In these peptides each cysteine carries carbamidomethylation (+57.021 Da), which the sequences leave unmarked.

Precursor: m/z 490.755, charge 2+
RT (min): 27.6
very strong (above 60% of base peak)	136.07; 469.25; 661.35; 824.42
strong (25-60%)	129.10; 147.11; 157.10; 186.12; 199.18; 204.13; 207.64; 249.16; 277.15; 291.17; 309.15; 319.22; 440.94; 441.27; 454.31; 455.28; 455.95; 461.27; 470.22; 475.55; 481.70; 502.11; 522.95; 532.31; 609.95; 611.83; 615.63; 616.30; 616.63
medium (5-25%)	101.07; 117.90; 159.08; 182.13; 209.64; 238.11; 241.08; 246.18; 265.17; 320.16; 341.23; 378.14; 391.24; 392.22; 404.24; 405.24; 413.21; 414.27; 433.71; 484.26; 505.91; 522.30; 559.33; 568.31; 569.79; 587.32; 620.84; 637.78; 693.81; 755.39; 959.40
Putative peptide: [Carbamyl]-LYEQLSGK
ID confidence: fairly high
Modifications: carbamylation on the N-terminus; Matched intensity: 30%; Cleavages seen: 6 of 7; Protein match: Phosphatidylethanolamine-binding protein 1 (PEBP1, P30086); Taxon: Homo sapiens; Measured neutral mass: 979.495 Da; Residues the ladder does not order: Q4-L5
Annotation: {"imm Q": 101.07, "a1": 129.10, "imm Y": 136.07, "y1": 147.11, "b1": 157.10, "y2-H2O": 186.12, "y2": 204.13, "y3": 291.17, "b2": 320.16, "y5": 532.31, "y6": 661.35, "y7": 824.42}

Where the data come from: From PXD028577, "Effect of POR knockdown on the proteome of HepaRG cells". Species of origin: Homo sapiens. Proteomic effects of CRISPR/Cas9-mediated POR knockdown in the human hepatic cell line HepaRG were studied. Two independent POR knockdown lines were compared with a vector control line using label-free LC-MS/MS, with three biological replicates each. Sample conditions: strain: HepaRG; material: differentiated HepaRG cells; genotype: vector control. The digest was prepared with trypsin. Data were collected on 6550 iFunnel Q-TOF LC/MS.